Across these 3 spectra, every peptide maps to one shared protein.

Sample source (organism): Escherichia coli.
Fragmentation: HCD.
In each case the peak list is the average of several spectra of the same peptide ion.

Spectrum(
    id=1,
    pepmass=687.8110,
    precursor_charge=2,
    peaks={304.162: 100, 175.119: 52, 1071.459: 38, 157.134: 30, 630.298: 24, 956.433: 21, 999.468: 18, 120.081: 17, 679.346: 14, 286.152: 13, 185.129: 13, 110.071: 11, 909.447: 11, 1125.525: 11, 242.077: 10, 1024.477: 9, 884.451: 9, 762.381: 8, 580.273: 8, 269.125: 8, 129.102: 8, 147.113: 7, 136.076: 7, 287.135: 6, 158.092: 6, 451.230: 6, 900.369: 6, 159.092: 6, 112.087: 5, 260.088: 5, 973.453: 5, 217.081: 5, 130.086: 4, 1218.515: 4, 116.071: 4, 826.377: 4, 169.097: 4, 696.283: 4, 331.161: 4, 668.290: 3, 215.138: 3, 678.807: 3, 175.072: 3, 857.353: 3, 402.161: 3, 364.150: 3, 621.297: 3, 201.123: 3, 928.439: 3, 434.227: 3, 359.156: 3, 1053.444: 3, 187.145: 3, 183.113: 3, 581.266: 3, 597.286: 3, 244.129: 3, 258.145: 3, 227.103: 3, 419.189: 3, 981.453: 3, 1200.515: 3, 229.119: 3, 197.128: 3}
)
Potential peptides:
1) DSGVVSELFDER, carrying a sodium ion in place of a proton (+21.982 Da) at an undetermined site - firm, 99%
Matched peaks: {"175.119": "y1", "304.162": "y2", "419.189": "y3", "679.346": "y5", "630.298": "y11^2+", "260.088": "b3", "359.156": "b4", "696.283": "b7", "956.433": "b9", "1071.459": "b10", "158.092": "y1-NH3", "286.152": "y2-H2O", "287.135": "y2-NH3", "402.161": "y3-NH3", "900.369": "y7-NH3", "621.297": "y11-H2O^2+", "242.077": "b3-H2O", "1053.444": "b10-H2O", "175.072": "a2", "331.161": "a4", "668.290": "a7", "928.439": "a9", "678.807": "precursor-H2O^2+", "244.129": "int. SGV", "112.087": "immonium R-NH3", "120.081": "immonium F"}

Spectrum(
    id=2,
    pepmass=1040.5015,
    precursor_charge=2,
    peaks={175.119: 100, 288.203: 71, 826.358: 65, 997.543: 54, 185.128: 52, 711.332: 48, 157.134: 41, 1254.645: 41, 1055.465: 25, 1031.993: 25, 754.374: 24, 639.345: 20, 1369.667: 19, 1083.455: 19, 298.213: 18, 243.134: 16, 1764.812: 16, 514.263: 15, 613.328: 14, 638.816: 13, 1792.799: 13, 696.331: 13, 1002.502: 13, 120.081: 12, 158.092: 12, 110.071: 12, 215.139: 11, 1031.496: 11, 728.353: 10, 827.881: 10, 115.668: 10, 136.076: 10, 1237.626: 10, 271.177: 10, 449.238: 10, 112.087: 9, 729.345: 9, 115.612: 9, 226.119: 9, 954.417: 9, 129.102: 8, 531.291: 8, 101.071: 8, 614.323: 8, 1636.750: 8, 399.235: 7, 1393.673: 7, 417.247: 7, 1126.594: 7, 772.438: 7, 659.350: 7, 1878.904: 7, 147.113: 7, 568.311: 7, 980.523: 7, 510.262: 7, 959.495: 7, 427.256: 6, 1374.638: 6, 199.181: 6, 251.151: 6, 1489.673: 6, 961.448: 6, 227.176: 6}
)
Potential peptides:
1) ALLEFDDQEPQLQNEIR plus a sodium ion in place of a proton (+21.982 Da), site not determined - firm, 99%
Matched peaks: {"175.119": "y1", "288.203": "y2", "417.247": "y3", "531.291": "y4", "659.350": "y5", "772.438": "y6", "997.543": "y8", "1126.594": "y9", "1254.645": "y10", "1369.667": "y11", "185.128": "b2", "298.213": "b3", "449.238": "b4", "711.332": "b6", "826.358": "b7", "954.417": "b8", "1083.455": "b9", "1792.799": "b15", "158.092": "y1-NH3", "271.177": "y2-NH3", "399.235": "y3-H2O", "514.263": "y4-NH3", "980.523": "y8-NH3", "1237.626": "y10-NH3", "157.134": "a2", "1055.465": "a9", "1764.812": "a15", "1031.496": "precursor-H2O^2+", "1031.993": "precursor-NH3^2+", "199.181": "int. LL-CO", "215.139": "int. EI-CO", "226.119": "int. PQ", "227.176": "int. LL", "243.134": "int. EI", "101.071": "immonium Q", "112.087": "immonium R-NH3", "120.081": "immonium F"}

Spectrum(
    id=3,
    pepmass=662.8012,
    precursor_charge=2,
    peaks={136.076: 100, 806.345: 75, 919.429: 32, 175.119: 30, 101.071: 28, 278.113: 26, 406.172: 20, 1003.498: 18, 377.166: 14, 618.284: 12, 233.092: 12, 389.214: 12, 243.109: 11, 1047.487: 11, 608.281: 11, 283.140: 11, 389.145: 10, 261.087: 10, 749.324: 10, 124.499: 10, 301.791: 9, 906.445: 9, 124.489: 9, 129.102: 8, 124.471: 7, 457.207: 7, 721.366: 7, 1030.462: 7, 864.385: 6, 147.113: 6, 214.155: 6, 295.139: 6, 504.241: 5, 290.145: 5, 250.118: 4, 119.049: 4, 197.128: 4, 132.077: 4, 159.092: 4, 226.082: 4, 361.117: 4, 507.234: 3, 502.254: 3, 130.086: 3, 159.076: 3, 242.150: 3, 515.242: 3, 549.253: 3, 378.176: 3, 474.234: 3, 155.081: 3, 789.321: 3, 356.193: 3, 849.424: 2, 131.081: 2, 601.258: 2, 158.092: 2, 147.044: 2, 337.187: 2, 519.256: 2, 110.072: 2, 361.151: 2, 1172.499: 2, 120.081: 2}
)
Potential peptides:
1) YNQLGMNDVDR - firm, 99%
Matched peaks: {"175.119": "y1", "290.145": "y2", "389.214": "y3", "504.241": "y4", "618.284": "y5", "749.324": "y6", "806.345": "y7", "919.429": "y8", "1047.487": "y9", "278.113": "b2", "406.172": "b3", "519.256": "b4", "158.092": "y1-NH3", "601.258": "y5-NH3", "789.321": "y7-NH3", "1030.462": "y9-NH3", "515.242": "y9-H2O^2+", "261.087": "b2-NH3", "389.145": "b3-NH3", "250.118": "a2", "378.176": "a3", "214.155": "int. QL-CO", "242.150": "int. QL", "243.109": "int. NQ", "356.193": "int. NQL", "361.117": "int. MND", "101.071": "immonium Q", "136.076": "immonium Y"}

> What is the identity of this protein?
Phosphoenolpyruvate synthase (ppsA, P23538).

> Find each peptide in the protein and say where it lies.
YNQLGMNDVDR (13-23), ALLEFDDQEPQLQNEIR (526-542), DSGVVSELFDER (715-726).

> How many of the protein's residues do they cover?
Out of 792 residues, 40; that is 5%.